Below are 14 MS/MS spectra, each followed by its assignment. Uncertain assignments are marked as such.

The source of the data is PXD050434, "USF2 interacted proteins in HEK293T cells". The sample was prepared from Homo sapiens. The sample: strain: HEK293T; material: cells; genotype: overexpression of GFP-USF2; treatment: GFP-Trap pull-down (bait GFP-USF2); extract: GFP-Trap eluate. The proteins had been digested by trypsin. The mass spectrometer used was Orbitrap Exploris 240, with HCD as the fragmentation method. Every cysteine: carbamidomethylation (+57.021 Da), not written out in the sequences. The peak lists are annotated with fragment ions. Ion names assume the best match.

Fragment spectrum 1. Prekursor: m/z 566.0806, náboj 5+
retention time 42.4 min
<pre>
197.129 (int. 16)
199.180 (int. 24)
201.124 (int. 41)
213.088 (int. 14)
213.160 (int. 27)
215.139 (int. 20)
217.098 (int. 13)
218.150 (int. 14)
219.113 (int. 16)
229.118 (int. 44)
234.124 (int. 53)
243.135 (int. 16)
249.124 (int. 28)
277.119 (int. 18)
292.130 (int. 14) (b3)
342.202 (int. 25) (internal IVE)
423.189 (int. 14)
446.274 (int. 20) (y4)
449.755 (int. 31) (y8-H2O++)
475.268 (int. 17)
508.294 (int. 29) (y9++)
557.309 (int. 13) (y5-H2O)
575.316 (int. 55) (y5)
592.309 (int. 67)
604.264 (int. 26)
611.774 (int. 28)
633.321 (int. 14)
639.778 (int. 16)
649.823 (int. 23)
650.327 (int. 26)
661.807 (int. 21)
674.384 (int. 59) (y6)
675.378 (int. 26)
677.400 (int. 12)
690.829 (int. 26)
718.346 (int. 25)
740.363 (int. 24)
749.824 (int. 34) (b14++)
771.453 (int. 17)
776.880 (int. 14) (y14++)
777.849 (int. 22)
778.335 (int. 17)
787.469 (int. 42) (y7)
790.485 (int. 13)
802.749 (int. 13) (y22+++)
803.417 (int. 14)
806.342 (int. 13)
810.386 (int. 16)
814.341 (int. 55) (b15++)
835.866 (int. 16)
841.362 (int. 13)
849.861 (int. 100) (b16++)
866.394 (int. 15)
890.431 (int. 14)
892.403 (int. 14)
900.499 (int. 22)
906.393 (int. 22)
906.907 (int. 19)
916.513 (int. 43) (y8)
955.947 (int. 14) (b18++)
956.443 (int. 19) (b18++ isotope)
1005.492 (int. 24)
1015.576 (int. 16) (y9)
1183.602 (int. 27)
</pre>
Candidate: SGFEPASLKEEVGEEAIVELVENGKK, carrying a calcium ion in place of two protons (+37.947 Da) at an undetermined site
Probability: 40%

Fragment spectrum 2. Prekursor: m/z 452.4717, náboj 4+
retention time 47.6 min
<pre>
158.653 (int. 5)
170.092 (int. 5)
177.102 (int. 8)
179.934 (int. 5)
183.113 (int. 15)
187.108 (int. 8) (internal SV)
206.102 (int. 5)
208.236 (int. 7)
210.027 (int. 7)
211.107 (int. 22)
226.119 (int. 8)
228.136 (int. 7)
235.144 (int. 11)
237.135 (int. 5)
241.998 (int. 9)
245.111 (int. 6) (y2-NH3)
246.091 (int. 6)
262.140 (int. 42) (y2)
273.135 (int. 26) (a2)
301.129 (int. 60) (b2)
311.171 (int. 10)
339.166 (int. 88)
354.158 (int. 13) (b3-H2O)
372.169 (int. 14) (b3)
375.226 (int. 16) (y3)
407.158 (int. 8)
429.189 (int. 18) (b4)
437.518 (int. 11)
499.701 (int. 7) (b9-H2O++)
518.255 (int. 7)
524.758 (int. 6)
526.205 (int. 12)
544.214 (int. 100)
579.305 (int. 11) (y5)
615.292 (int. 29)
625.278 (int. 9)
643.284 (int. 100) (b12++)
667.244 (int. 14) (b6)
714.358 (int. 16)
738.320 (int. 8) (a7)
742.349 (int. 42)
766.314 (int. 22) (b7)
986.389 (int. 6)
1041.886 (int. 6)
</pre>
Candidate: HYAGDVVYSVIGFIDK with an aluminium ion in place of three protons (+23.958 Da); the site is not settled
Probability: 90%

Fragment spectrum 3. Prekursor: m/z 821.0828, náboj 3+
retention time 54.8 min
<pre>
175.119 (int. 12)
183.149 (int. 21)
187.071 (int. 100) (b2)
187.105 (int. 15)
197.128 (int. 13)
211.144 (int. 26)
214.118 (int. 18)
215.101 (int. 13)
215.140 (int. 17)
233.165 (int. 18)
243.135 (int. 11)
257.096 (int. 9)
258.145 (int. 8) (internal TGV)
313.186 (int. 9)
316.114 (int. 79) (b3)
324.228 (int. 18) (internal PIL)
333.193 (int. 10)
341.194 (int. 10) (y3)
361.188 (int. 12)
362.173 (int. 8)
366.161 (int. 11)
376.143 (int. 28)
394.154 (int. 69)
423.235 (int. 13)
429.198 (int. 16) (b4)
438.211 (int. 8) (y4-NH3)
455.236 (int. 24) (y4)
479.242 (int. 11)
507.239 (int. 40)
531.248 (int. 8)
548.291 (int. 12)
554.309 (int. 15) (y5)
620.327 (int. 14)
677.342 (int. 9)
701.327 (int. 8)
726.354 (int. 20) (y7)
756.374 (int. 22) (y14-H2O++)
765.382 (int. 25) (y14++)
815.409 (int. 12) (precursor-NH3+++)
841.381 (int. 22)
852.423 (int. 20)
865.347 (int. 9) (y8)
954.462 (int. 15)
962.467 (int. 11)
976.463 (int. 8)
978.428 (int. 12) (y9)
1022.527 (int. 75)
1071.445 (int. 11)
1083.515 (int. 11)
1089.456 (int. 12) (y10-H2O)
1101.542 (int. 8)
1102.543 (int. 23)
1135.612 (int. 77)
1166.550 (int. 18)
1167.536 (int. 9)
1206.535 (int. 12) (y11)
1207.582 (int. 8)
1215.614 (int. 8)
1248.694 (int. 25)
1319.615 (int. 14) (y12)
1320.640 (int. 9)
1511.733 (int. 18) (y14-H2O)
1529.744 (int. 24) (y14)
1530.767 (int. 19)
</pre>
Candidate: GEELFTGVVPILVELDGDVNGHK and an aluminium ion in place of three protons (+23.958 Da), position not fixed by the fragments
Probability: 90%

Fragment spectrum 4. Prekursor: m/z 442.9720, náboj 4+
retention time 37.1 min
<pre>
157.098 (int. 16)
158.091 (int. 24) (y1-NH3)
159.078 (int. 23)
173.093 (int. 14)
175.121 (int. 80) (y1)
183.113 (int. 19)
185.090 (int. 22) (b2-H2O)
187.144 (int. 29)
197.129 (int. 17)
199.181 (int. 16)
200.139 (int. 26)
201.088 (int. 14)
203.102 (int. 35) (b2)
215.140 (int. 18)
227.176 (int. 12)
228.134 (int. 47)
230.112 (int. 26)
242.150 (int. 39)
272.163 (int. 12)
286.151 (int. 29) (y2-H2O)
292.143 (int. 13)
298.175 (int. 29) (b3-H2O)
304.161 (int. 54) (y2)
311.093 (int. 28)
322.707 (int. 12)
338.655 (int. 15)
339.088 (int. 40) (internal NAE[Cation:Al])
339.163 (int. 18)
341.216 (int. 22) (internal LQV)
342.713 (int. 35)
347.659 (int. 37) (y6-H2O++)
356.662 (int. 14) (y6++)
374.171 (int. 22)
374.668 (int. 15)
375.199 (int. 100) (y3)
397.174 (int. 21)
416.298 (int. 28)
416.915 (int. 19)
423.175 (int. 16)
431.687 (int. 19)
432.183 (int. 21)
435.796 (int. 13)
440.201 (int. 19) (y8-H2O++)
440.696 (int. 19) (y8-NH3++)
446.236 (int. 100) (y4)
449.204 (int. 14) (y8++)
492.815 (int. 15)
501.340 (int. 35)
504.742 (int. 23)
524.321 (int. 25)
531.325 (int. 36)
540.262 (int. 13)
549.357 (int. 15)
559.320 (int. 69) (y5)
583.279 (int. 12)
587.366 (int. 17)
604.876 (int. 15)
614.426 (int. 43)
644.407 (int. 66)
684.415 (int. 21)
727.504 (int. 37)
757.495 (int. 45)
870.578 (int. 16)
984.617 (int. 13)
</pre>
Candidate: TTLQVDTLNAELAAER + an aluminium ion in place of three protons (+23.958 Da) (site open)
Probability: 90%

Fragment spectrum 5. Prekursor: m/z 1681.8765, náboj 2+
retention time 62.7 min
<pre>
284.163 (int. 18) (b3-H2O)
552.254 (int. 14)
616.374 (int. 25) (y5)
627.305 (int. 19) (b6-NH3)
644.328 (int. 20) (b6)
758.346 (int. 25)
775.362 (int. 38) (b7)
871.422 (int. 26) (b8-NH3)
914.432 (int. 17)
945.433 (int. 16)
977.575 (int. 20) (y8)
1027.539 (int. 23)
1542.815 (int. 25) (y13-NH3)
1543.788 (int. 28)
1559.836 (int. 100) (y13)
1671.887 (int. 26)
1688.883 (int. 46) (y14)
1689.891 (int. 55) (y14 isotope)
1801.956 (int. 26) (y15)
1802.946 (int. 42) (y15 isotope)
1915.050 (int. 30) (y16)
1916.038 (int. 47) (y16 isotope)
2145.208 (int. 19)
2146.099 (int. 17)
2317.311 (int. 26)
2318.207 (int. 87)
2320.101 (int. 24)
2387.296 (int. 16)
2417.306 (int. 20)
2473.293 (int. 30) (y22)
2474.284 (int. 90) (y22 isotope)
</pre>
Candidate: TSLLDNMIGVGDMVLLEPLNEETFINNLKK at M+2
Probability: 90%
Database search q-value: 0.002; Residues the ladder does not order: T1-N6, G9-V14, P18-E22, T23-I25, N26-K30

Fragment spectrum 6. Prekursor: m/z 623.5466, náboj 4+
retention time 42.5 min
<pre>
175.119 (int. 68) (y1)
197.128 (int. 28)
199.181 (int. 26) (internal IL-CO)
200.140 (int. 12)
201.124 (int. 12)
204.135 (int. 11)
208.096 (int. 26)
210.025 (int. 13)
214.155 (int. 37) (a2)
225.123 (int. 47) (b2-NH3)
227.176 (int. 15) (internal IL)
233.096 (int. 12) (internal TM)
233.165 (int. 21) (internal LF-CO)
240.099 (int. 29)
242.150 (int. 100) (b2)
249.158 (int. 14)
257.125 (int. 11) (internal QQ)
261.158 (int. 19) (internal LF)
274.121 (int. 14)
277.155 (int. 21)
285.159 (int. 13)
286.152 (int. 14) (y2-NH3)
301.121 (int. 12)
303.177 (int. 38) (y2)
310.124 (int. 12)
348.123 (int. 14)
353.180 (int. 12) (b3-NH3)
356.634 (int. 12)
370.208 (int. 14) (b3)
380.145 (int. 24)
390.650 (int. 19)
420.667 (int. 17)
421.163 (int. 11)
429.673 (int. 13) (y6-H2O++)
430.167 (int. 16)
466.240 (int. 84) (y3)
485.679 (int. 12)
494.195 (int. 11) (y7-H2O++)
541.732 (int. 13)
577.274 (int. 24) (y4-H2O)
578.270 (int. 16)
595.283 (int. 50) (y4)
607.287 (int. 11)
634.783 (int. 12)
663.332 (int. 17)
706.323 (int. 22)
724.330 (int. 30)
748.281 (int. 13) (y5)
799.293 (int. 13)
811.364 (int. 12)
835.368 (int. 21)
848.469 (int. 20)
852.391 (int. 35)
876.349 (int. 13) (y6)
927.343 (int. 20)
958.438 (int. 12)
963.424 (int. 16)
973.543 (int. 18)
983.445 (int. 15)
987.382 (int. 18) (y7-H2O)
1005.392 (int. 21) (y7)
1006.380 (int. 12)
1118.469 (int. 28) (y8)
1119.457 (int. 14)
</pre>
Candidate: LQQLFNHTMFILEQEEYQR and an aluminium ion in place of three protons (+23.958 Da), position not fixed by the fragments
Probability: 90%

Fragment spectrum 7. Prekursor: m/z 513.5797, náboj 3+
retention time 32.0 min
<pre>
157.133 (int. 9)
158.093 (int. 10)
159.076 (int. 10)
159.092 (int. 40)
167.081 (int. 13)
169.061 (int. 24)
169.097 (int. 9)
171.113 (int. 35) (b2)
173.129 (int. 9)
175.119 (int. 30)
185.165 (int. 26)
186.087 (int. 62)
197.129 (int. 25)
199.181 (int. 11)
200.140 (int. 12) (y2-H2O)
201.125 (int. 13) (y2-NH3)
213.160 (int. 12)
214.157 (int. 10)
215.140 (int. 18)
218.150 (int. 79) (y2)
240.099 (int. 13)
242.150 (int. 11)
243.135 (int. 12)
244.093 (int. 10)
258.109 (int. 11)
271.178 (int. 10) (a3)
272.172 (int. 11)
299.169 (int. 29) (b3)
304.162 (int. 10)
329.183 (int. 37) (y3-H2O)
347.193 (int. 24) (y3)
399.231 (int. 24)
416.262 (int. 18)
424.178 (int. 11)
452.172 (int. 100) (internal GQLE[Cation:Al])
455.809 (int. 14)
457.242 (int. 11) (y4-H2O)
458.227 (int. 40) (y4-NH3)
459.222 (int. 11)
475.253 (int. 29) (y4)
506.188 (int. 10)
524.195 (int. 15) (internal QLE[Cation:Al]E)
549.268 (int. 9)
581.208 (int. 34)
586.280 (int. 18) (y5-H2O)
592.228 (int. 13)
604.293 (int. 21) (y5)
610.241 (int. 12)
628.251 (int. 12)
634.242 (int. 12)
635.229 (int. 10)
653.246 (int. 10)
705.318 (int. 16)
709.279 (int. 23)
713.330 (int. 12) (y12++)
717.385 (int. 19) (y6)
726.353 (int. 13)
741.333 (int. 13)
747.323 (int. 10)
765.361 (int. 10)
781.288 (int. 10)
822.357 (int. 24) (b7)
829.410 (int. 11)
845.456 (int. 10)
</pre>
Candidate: IGQLEEQLEQEAK with an aluminium ion in place of three protons (+23.958 Da); the site is not settled
Probability: 90%

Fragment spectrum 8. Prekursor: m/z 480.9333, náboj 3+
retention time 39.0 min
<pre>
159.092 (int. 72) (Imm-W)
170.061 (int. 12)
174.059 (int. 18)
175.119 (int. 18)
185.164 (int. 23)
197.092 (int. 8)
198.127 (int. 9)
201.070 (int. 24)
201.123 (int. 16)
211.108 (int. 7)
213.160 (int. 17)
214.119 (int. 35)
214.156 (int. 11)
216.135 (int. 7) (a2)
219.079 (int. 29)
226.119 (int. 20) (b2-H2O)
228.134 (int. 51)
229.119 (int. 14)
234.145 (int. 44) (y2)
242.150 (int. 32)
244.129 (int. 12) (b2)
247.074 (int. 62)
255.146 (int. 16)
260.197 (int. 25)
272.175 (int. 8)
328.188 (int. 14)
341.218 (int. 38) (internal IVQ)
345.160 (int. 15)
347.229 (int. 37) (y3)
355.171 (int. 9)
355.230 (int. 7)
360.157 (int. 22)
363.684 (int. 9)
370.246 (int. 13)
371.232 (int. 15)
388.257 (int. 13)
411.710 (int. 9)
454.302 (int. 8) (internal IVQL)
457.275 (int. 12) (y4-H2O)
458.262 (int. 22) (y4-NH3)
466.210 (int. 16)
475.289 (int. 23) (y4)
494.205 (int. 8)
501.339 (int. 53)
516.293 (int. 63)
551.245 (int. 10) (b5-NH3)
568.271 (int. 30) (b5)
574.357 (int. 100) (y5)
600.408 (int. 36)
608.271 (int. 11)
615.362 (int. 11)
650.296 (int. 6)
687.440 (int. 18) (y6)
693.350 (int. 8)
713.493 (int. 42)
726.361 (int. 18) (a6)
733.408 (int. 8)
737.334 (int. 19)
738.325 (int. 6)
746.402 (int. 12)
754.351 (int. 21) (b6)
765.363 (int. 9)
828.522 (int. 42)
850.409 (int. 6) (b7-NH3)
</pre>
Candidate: DKIN[Ammonia-loss]NWIVQLSK
Probability: 35%
Other possibilities: DKINN[Ammonia-loss]WIVQLSK [35%]

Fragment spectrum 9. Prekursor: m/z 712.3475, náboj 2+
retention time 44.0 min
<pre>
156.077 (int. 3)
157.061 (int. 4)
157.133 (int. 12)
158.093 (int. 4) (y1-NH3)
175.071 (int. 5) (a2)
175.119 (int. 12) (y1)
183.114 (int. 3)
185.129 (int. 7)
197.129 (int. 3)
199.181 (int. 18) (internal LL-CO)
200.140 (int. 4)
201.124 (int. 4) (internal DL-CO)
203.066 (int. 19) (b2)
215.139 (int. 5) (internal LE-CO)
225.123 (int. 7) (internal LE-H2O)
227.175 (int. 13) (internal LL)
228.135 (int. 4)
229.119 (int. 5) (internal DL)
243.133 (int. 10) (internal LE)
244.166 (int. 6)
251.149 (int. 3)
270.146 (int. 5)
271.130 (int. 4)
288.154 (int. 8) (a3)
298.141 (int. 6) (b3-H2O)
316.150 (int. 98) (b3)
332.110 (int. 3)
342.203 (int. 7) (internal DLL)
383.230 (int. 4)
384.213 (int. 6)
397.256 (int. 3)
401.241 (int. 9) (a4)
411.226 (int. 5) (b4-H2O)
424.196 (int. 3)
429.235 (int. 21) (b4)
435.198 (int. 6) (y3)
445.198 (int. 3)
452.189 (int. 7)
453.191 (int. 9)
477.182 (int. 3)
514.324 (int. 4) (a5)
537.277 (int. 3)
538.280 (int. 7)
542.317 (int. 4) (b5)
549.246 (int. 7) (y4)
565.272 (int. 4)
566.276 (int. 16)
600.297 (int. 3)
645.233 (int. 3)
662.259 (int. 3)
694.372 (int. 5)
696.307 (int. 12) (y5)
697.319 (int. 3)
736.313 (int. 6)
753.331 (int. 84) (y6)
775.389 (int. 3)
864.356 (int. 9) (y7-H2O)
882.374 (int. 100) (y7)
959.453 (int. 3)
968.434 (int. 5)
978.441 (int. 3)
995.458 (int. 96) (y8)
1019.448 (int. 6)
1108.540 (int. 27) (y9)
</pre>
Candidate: SDLLLEGFNN[Ammonia-loss]YR
Probability: 60%
Other possibilities: SDLLLEGFN[Ammonia-loss]NYR [15%]

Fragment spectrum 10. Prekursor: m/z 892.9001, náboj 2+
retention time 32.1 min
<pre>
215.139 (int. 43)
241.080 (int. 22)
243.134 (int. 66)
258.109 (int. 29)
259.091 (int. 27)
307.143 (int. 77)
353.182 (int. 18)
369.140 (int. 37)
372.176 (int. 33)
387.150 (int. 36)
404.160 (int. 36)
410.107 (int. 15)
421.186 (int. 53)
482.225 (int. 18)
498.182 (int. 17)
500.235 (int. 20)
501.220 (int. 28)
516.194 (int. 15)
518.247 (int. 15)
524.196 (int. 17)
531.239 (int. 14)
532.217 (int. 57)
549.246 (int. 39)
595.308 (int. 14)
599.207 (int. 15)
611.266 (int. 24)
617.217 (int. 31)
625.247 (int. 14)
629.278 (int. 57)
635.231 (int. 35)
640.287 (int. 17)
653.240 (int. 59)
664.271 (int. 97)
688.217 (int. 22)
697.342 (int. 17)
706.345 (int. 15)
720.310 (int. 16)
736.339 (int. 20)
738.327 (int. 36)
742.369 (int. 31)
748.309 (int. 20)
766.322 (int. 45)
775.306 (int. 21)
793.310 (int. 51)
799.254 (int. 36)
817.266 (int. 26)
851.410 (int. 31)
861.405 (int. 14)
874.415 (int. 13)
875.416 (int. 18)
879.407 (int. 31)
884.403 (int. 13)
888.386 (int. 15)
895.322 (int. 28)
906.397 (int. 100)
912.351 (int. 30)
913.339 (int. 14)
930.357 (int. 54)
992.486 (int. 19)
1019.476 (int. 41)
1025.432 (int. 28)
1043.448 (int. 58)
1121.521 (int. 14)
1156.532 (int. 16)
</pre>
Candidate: unidentified

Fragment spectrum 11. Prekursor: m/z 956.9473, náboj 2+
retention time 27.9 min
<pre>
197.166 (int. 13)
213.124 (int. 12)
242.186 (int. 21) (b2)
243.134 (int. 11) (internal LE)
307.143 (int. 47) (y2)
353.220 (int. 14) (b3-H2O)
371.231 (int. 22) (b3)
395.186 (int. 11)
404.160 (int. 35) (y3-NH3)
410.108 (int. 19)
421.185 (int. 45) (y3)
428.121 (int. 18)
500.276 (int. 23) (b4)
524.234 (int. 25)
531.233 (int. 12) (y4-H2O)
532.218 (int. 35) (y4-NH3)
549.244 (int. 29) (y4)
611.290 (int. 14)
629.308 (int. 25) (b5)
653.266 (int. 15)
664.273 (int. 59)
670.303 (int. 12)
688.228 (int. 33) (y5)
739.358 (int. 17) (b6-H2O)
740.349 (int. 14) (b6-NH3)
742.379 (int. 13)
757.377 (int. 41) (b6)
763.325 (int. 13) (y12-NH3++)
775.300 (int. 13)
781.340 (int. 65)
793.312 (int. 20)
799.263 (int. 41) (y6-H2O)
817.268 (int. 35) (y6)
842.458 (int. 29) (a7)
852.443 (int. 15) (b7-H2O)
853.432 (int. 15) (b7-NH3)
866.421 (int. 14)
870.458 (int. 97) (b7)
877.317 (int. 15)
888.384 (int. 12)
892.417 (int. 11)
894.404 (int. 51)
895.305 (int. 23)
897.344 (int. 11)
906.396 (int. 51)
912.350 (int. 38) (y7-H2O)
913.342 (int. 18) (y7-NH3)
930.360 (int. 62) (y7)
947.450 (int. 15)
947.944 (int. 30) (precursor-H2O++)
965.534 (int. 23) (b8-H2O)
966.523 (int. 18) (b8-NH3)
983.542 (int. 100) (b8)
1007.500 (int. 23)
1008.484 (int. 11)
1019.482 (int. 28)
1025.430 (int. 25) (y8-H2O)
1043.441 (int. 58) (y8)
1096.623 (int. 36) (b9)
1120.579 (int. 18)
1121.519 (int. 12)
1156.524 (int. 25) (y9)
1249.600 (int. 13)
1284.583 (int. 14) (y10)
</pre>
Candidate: KLEEEQIILEDQNCK with an aluminium ion in place of three protons (+23.958 Da); the site is not settled
Probability: 90%

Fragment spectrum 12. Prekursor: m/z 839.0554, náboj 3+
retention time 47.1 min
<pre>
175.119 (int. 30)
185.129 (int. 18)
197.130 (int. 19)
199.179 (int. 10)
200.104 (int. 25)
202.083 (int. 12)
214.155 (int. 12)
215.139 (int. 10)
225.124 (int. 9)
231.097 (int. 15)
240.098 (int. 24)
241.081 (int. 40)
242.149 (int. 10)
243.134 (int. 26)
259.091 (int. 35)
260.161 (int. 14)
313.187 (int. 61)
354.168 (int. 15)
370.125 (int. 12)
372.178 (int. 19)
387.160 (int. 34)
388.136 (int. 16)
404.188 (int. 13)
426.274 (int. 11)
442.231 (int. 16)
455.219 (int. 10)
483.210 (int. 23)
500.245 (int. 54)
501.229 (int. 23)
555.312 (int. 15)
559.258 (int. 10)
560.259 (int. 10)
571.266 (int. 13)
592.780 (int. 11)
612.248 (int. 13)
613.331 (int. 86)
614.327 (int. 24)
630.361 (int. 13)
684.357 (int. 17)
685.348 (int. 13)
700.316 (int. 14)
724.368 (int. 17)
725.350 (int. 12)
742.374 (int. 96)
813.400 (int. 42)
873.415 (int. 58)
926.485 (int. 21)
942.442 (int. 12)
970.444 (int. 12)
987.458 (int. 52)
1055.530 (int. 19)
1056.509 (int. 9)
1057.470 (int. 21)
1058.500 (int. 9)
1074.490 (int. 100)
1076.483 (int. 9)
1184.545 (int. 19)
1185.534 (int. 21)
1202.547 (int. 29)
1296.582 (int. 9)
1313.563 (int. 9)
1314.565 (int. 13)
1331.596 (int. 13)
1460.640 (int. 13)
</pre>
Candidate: unknown

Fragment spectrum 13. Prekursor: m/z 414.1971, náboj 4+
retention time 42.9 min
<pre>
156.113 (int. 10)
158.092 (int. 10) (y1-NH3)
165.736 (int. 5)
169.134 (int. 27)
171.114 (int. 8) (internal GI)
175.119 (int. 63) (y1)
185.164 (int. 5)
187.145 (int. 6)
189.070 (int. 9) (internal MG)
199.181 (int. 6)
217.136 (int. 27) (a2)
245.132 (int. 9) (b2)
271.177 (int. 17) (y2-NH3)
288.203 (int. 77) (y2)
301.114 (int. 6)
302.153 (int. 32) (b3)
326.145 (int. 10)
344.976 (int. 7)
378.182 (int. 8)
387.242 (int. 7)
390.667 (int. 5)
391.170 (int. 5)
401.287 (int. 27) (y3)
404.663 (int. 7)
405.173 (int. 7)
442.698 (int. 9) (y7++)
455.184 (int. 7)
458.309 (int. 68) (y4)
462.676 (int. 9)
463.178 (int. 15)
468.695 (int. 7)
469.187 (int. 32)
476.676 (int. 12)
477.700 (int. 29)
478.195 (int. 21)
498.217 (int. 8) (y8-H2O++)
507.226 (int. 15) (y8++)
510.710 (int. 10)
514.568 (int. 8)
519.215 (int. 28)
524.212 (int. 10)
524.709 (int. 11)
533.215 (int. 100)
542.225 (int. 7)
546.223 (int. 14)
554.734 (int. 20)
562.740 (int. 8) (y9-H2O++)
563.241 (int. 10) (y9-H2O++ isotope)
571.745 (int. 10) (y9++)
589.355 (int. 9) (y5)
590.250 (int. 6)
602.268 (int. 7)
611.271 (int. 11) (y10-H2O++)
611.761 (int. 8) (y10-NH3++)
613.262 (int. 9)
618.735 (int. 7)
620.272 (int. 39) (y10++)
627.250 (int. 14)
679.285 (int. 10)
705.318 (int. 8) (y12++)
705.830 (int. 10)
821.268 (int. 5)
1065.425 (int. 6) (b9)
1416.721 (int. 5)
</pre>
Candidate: IMGIPEEEQMGLLR with a calcium ion in place of two protons (+37.947 Da); the site is not settled
Probability: 90%

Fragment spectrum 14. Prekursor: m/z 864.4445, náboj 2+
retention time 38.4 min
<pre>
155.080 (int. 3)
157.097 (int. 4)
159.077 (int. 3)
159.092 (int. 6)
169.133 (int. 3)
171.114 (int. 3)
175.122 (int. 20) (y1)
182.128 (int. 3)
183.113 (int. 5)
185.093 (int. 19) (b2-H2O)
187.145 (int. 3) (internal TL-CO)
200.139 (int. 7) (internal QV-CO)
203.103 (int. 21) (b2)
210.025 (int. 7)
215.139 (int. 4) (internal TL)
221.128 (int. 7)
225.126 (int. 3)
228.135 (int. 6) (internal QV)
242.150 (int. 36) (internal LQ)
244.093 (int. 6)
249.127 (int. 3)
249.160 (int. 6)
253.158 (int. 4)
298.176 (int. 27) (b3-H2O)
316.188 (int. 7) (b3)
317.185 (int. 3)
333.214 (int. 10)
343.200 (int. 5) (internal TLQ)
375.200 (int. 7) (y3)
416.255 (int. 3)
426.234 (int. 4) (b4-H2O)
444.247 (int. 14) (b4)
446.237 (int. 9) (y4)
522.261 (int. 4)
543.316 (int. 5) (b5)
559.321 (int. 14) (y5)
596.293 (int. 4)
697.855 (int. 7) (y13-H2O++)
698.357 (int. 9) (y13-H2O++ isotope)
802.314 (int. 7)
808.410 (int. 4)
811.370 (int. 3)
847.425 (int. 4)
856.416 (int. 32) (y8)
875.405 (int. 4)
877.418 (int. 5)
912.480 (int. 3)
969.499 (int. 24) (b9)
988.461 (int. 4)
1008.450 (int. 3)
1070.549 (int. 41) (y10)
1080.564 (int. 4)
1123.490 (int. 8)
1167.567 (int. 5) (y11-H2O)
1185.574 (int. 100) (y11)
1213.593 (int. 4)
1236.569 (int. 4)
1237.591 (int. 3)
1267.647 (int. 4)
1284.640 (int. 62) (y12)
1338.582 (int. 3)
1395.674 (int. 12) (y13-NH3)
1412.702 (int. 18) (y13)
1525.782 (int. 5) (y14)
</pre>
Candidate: TTLQVDTLN[Ammonia-loss]AELAAER
Probability: 70%